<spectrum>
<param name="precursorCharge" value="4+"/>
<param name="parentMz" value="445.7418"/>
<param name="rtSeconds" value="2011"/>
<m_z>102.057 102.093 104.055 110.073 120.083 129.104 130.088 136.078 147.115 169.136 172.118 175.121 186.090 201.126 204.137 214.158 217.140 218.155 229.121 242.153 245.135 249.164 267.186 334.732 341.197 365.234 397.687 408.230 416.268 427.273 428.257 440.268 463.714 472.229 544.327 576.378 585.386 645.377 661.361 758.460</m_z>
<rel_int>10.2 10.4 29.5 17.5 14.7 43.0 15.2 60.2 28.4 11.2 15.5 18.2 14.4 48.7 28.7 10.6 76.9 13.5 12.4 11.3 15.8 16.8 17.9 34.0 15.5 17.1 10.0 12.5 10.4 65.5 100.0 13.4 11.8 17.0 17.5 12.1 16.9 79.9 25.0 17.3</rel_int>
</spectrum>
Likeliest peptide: KHVPVYIQEDMVGHK
Probability correct: 90%
PTMs: none; Molecular formula: C80H126N22O22S; Monoisotopic mass: 1778.9138 Da; Error: +13.6 ppm; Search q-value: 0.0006; Precursor neutral mass: 1778.938 Da
Explained peaks: 136.078 [immonium Y], 104.055 [immonium M], 147.115 [y1], 544.327 [b5-NH3], 110.073 [immonium H], 365.234 [b3], 341.197 [y3], 130.088 [y1-NH3], 440.268 [y4], 463.714 [y8-NH3++]

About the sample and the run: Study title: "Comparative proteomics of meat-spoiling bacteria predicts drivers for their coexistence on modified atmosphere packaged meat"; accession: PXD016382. Sample details: material: bacterial cells; medium: meat simulation medium; time: exponential growth phase. The proteins underwent trypsin digestion. Mass spectrometer: Q Exactive HF-X. Fragmentation method: HCD.